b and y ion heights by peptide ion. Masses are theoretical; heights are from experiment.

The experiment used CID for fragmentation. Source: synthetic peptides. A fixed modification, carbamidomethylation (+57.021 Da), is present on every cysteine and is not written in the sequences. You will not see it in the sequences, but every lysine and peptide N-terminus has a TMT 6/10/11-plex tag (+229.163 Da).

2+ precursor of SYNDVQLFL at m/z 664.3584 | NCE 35
> 1049.547 100.0 b7
> 936.462 50.0 b6
> 808.404 25.0 b5
> 709.335 5.0 b4
> 520.313 15.0 y4
> 392.254 10.0 y3
> 279.170 35.0 y2

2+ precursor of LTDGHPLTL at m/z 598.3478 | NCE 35
> 853.441 1.0 y8
> 753.409 100.0 b5
> 752.394 8.0 y7
> 637.367 10.0 y6
> 616.350 7.0 b4
> 580.345 9.0 y5
> 559.329 28.0 b3
> 532.801 50.0 b8(2+)
> 482.277 59.0 b7(2+)
> 444.302 8.0 b2
> 443.286 36.0 y4
> 425.735 33.0 b6(2+)
> 377.208 30.0 b5(2+)
> 376.701 1.0 y7(2+)
> 343.254 2.0 b1
> 233.150 5.0 y2

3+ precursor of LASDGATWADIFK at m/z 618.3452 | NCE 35
> 1217.600 12.9 b10
> 1031.536 2.4 b8
> 845.457 11.8 b7
> 822.492 4.7 y5
> 751.455 20.0 y4
> 744.409 17.6 b6
> 636.428 8.2 y3
> 590.832 9.4 y8(2+)
> 555.313 2.4 y7(2+)
> 523.344 100.0 y2
> 504.789 3.5 y6(2+)
> 501.323 3.5 b3
> 414.291 4.7 b2
> 376.276 44.7 y1
> 343.254 3.5 b1
> 318.718 1.2 y3(2+)

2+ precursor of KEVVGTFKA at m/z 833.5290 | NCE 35
> 1219.745 9.0 b7
> 1079.630 23.0 y8
> 1072.677 7.0 b6
> 971.629 6.0 b5
> 950.587 21.0 y7
> 914.608 25.0 b4
> 851.519 17.0 y6
> 815.539 56.0 b3
> 789.005 100.0 b8(2+)
> 752.450 35.0 y5
> 716.471 35.0 b2
> 695.429 7.0 y4
> 610.376 1.0 b7(2+)
> 594.381 12.0 y3
> 587.428 20.0 b1
> 536.842 1.0 b6(2+)
> 486.318 2.0 b5(2+)
> 457.807 4.0 b4(2+)
> 447.313 11.0 y2